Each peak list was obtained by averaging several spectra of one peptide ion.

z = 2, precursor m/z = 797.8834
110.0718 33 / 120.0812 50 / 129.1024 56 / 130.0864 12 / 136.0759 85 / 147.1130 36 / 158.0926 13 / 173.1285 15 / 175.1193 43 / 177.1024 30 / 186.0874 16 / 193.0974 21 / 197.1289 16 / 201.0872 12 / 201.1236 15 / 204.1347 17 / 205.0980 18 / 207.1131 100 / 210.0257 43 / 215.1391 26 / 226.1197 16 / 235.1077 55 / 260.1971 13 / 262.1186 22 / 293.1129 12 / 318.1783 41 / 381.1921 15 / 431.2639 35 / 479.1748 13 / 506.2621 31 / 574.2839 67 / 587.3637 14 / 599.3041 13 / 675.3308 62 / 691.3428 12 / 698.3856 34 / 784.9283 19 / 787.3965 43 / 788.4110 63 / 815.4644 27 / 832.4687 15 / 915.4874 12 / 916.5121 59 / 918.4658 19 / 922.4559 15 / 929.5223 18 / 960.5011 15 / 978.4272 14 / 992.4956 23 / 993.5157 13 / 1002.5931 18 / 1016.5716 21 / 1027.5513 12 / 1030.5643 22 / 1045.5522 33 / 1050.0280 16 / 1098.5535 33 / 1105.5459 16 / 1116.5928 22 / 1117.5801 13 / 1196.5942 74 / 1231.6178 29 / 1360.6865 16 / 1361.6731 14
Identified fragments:
mz,ion
147.1130,y1 +K
204.1347,y2 +G
318.1783,y3 +N
431.2639,y4 +I
815.4644,y8
916.5121,y9 +T
1045.5522,y10 +E
1116.5928,y11 +A
1231.6178,y12 +D
235.1077,b2 +AY
479.1748,b4 +ED
129.1024,y1-H2O
130.0864,y1-NH3
698.3856,y7-H2O
1027.5513,y10-H2O
207.1131,a2
136.0759,Imm-Y
1117.5801,y11+i
Peptide: AYEDAETVT(fo)GVINGK (fairly high, 95%)
PTMs: formylation on T9 | Molecular formula: C68H107N17O27 | Residues whose order the peaks leave open: A1-Y2, V8-V11

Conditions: Sample organism: Escherichia coli. Fragmentation mode: HCD.